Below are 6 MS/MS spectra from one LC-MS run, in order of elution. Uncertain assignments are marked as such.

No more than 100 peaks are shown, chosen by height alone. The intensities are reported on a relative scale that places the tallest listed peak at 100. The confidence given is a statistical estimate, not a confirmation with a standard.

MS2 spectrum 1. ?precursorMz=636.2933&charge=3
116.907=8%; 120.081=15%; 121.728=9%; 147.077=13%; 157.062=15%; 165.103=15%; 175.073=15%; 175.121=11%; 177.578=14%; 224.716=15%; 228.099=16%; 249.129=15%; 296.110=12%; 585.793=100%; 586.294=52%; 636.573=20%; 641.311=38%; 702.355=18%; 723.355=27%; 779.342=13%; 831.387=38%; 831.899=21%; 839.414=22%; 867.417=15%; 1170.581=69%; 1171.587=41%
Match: SSASEFQPSFHQADNVR
Confidence: 0.90
Not ruled out: -
Identified fragments: 585.79 is y10++, 1170.58 is y10+, 586.29 is y10++ iso1, 1171.59 is y10+ iso1, 641.31 is y11-NH3++, 831.39 is y14++, 723.36 is y12++, 839.41 is y7+, 702.36 is y6+, 228.10 is b3-H2O+, 175.07 is b2+, 157.06 is b2-H2O+, 120.08 is Imm-F, 147.08 is a2+, 779.34 is y13-NH3++, 175.12 is y1+

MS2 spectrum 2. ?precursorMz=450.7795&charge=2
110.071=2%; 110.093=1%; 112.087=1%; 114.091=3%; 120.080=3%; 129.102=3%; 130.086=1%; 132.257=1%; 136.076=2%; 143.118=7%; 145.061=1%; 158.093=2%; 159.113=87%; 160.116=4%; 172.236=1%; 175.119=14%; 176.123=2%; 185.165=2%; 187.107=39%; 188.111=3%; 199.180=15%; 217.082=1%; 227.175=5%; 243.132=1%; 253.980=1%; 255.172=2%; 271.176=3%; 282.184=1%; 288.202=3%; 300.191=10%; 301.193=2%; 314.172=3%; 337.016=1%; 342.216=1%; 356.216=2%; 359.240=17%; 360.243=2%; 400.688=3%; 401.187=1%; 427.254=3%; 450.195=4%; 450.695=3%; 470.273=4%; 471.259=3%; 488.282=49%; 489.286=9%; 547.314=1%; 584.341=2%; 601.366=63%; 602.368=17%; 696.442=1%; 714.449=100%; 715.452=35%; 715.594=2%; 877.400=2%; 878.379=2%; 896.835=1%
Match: SVLLEAIR
Confidence: 0.99
Not ruled out: -
Identified fragments: 714.45 is y6+, 159.11 is a2+, 601.37 is y5+, 488.28 is y4+, 187.11 is b2+, 715.45 is y6+ iso1, 359.24 is y3+, 602.37 is y5+ iso1, 199.18 is int LL-CO, 175.12 is y1+, 300.19 is b3+, 489.29 is y4+ iso1, 227.18 is int LL, 470.27 is y4-H2O+, 160.12 is a2+ iso1, 271.18 is y2-NH3+, 188.11 is b2+ iso1, 471.26 is y4-NH3+, 427.25 is int LLEA, 314.17 is int LEA, 288.20 is y2+, 360.24 is y3+ iso1, 356.22 is int LLE, 158.09 is y1-NH3+, 584.34 is y5-NH3+, 301.19 is b3+ iso1, 176.12 is y1+ iso1, 696.44 is y6-H2O+, 243.13 is int LE, 342.22 is y3-NH3+, 282.18 is b3-H2O+, 112.09 is Imm-R-NH3

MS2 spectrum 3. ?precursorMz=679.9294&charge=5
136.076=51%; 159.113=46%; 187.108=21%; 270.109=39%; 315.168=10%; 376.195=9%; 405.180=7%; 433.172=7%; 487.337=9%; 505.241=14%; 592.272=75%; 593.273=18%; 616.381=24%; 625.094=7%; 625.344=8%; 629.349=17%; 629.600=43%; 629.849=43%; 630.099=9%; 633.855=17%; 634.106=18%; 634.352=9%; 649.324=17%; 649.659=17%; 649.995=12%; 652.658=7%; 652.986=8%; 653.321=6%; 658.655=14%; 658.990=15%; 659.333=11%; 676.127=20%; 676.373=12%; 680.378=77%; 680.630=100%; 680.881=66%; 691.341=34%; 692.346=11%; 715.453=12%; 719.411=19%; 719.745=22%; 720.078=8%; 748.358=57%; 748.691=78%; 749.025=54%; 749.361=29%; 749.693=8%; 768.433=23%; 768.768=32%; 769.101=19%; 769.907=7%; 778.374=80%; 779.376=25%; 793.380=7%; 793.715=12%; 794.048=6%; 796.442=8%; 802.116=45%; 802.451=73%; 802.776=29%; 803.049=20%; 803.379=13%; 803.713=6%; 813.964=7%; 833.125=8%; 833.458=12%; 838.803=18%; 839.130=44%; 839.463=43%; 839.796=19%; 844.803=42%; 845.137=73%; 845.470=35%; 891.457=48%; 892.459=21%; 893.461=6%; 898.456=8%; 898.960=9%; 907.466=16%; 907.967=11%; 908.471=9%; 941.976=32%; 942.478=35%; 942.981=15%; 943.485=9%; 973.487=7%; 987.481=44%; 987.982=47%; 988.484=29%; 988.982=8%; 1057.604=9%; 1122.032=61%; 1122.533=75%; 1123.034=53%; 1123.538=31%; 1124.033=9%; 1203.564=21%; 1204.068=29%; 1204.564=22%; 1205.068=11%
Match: LQGQRHGMFLVRDSSTC(cam)PGDYVLSVSENSR
Confidence: 0.99
Not ruled out: -
Identified fragments: 778.37 is y7+, 748.69 is b20+++ iso1, 592.27 is y5+, 1122.53 is b20++ iso1, 1122.03 is b20++, 748.36 is b20+++, 749.03 is b20+++ iso2, 1123.03 is b20++ iso2, 136.08 is Imm-Y, 891.46 is y8+, 987.98 is b17++ iso1, 987.48 is b17++, 270.11 is int PGD, 691.34 is y6+, 1123.54 is b20++ iso3, 988.48 is b17++ iso2, 1204.07 is b21++ iso1, 749.36 is b20+++ iso3, 779.38 is y7+ iso1, 1204.56 is b21++ iso2, 892.46 is y8+ iso1, 1203.56 is b21++, 593.27 is y5+ iso1, 907.47 is b16++, 658.99 is b17+++ iso1, 658.66 is b17+++, 505.24 is y4+, 692.35 is y6+ iso1, 1205.07 is b21++ iso3, 907.97 is b16++ iso1, 376.20 is y3+, 908.47 is b16++ iso2, 898.96 is b16-H2O++ iso1, 988.98 is b17++ iso3, 625.34 is b11-H2O++, 898.46 is b16-H2O++, 769.91 is b13++, 433.17 is int PGDY, 893.46 is y8+ iso2

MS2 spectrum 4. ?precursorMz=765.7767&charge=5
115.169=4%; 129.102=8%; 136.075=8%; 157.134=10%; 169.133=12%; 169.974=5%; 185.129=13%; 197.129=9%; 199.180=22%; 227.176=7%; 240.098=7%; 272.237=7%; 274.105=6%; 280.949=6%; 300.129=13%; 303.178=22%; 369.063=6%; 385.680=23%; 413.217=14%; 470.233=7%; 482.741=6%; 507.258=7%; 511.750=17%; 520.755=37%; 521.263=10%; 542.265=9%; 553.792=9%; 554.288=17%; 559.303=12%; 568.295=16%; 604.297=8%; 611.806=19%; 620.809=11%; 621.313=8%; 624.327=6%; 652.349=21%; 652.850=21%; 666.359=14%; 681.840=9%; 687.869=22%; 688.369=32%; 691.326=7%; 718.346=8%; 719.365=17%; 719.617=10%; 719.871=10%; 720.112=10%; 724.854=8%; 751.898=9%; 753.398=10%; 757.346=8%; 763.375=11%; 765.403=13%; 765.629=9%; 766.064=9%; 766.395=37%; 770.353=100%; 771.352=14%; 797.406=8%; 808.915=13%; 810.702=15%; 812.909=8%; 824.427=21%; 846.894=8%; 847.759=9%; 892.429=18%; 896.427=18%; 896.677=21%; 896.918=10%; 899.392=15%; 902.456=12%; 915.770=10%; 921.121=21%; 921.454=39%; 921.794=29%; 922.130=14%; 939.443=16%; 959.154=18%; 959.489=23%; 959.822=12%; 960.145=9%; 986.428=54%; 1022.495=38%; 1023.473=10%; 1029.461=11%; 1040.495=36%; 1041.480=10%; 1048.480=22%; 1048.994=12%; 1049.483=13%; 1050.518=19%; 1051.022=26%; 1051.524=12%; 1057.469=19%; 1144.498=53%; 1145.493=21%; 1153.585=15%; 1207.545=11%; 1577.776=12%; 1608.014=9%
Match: LIQSHPESAEDLQEKC(cam)TELNQAWSSLGKRADQR
Confidence: 0.90
Not ruled out: -
Identified fragments: 921.45 is y16-NH3++, 688.37 is y12++ iso1, 1048.48 is b18++, 303.18 is y2+, 199.18 is a2+, 687.87 is y12++, 652.35 is y11++, 652.85 is y11++ iso1, 1050.52 is y27+++, 808.92 is y14++, 1577.78 is b14+, 559.30 is y10++, 1207.55 is b11+, 751.90 is y13++, 724.85 is b13++, 227.18 is b2+
Another precursor seems to contribute: THINSLSADTLSASEPMELSGH, charge 3, m/z 766.36; its peaks: 300.13 is y3+, 413.22 is y4+, 666.36 is b6+, 770.35 is y7+, 824.43 is b8+, 899.39 is y8+, 986.43 is y9+, 1040.50 is b10+, 1057.47 is y10+, 1144.50 is y11+, 1153.59 is b11+

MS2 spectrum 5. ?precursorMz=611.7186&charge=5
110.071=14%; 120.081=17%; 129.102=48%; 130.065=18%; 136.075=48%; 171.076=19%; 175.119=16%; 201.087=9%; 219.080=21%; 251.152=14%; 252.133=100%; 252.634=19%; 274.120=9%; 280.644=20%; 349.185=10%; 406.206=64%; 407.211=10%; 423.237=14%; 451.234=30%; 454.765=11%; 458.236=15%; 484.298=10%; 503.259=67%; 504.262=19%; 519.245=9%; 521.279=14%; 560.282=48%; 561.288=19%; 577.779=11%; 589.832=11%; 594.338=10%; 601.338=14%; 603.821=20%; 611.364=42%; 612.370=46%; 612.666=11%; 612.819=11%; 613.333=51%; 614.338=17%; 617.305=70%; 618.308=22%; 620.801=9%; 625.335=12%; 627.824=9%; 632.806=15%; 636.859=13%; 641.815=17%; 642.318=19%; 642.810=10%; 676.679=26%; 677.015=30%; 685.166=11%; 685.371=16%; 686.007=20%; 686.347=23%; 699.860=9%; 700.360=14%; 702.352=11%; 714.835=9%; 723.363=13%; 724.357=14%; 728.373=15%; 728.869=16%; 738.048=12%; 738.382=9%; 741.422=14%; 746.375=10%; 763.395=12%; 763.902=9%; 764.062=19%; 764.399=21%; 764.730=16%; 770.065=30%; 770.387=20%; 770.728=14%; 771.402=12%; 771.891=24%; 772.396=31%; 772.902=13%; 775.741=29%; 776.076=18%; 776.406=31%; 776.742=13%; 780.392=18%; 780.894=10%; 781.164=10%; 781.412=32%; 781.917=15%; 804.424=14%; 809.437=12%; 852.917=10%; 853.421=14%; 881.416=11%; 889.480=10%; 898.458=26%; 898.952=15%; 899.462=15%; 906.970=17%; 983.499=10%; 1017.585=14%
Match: AELHPVELKPFQDYQKLSSNLGGPGSSR
Confidence: 0.99
Not ruled out: -
Identified fragments: 252.13 is y5++, 617.31 is y7+, 503.26 is y5+, 406.21 is y4+, 136.08 is Imm-Y, 560.28 is y6+, 776.41 is b7+, 451.23 is b4+, 775.74 is b20+++, 898.46 is b15++, 618.31 is y7+ iso1, 764.40 is precursor++++, 280.64 is y6++, 252.63 is y5++ iso1, 504.26 is y5+ iso1, 561.29 is y6+ iso1, 776.08 is b20+++ iso1, 120.08 is Imm-F, 685.37 is y14-H2O++, 175.12 is y1+, 898.95 is b15++ iso1, 899.46 is b15++ iso2, 423.24 is a4+, 110.07 is Imm-H, 1017.59 is b9+, 407.21 is y4+ iso1, 889.48 is b8+, 349.19 is y3+, 201.09 is b2+

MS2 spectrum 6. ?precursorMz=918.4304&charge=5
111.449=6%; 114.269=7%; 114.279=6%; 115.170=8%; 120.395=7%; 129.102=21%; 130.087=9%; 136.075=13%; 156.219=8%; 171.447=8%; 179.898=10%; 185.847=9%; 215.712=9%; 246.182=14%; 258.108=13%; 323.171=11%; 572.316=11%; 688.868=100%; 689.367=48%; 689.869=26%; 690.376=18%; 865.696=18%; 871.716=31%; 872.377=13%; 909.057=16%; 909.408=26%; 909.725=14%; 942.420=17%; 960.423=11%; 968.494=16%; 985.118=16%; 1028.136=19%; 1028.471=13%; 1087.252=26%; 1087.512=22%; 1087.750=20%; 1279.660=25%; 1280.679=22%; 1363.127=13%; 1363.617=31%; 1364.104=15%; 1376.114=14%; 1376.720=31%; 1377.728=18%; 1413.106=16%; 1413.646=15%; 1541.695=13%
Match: TTENNYC(cam)PHYEKVSGDYGHPVYIVQEMPPQSPANIYYKV
Confidence: 0.60
Not ruled out: -
Identified fragments: 688.87 is y12++, 689.37 is y12++ iso1, 1363.62 is b23++ iso1, 1376.72 is y12+, 689.87 is y12++ iso2, 1279.66 is y11+, 690.38 is y12++ iso3, 1377.73 is y12+ iso1, 909.06 is b23+++, 246.18 is y2+, 1363.13 is b23++, 136.08 is Imm-Y, 323.17 is int PPQ, 572.32 is y4+

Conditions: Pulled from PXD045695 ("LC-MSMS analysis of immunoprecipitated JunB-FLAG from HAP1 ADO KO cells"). This one is from Homo sapiens. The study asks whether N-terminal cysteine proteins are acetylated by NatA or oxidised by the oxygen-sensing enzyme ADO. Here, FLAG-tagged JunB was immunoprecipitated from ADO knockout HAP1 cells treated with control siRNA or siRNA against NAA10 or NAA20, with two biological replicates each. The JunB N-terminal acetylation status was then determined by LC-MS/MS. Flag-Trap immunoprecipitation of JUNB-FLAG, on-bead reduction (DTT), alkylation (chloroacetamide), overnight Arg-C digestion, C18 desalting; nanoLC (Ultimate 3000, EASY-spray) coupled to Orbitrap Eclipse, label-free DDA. How were the spectra acquired? On Orbitrap Eclipse, using HCD.